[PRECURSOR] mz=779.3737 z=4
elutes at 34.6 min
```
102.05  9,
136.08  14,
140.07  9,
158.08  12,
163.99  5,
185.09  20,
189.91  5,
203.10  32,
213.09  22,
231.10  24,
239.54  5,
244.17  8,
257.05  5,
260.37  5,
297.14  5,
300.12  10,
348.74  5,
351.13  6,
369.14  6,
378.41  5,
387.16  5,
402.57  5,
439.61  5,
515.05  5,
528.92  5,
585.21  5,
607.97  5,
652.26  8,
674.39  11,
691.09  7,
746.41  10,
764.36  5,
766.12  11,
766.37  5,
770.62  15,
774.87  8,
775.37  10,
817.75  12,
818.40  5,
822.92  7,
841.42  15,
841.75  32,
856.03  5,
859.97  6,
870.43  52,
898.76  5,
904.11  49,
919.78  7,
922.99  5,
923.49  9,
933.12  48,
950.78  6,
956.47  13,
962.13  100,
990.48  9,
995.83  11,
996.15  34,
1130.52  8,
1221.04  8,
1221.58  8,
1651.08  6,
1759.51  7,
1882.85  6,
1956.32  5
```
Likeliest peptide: ETSSTSAGDRYDSLLGRSGSYSYLEERK 0.90
Chemical formula: C130H204N38O51
Error: +3.8 ppm
Share of listed intensity explained: 61%
Cleavages seen: 11 of 27
Organism: Homo sapiens
Neutral mass: 3113.466 Da
Peak identities: a1 (102.05), immonium Y (136.08), a2 (203.10), b2-H2O (213.09), b2 (231.10), b3-H2O (300.12), b4-H2O (387.16), y5 (674.39), y13++ (766.37), precursor-H2O++++ (774.87), y21+++ (817.75), y14++ (822.92), y22+++ (841.42), y22+++ M+1 (841.75), y23+++ (870.43), y24+++ (904.11), y16++ (922.99), y16++ M+1 (923.49), y25+++ (933.12), y26+++ (962.13), y27+++ (995.83), b22-H2O++ (1130.52), b23++ (1221.04)

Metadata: The sample derives from Homo sapiens. Method used for fragmentation: HCD.